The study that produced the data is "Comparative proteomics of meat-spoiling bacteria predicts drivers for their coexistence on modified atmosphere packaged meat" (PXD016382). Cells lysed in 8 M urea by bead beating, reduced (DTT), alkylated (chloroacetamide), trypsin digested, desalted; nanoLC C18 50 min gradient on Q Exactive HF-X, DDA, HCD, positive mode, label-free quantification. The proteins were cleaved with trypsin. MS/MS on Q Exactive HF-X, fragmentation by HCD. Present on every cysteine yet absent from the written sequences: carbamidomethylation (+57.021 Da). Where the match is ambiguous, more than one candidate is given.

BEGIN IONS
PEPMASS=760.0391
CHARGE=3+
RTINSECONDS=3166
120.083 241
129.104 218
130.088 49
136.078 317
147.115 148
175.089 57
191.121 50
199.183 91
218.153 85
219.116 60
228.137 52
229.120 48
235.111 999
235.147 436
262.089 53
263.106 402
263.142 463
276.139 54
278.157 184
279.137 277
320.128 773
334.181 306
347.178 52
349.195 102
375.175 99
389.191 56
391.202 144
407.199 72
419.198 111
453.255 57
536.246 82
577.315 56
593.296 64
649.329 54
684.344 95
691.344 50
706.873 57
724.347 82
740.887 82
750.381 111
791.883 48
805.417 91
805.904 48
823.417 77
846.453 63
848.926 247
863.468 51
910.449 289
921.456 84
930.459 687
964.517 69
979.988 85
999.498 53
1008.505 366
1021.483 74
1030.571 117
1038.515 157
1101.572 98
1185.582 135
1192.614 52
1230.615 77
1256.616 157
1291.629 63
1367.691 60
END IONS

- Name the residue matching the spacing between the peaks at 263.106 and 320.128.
  The gap amounts to 57.022; the matching residue is glycine (G) at residue mass 57.021.

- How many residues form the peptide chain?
  Residue count: 19.

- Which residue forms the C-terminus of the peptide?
  Lysine, symbol K.

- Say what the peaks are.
  147.12 y1
278.16 y2
407.20 y3
536.25 y4
649.33 y5
750.38 y6
863.47 y7
964.52 y8
1101.57 y9
1230.62 y10
1367.69 y11
684.34 y11++
740.89 y12++
805.42 y13++
848.93 y14++
930.46 y15++
979.99 y16++
1008.51 y17++
263.11 b2
320.13 b3
419.20 b4
129.10 y1-H2O
130.09 y1-NH3
389.19 y3-H2O
921.46 y15-H2O++
999.50 y17-H2O++
235.11 a2
391.20 a4
453.26 int. HTIT
120.08 immonium F
136.08 immonium Y

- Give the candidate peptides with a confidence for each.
  DFGVYSELHEHTITLEEMK
Confidence in the match: 99%
Probably mixed in: VYAFQSVM[Oxidation]EVMAK, 2+, precursor 759.88. Ions: y2 218.15, b2 263.14, b3 334.18, y3 349.20, y6 724.35, y7 823.42, y8 910.45, y9 1038.52, y10 1185.58, y11 1256.62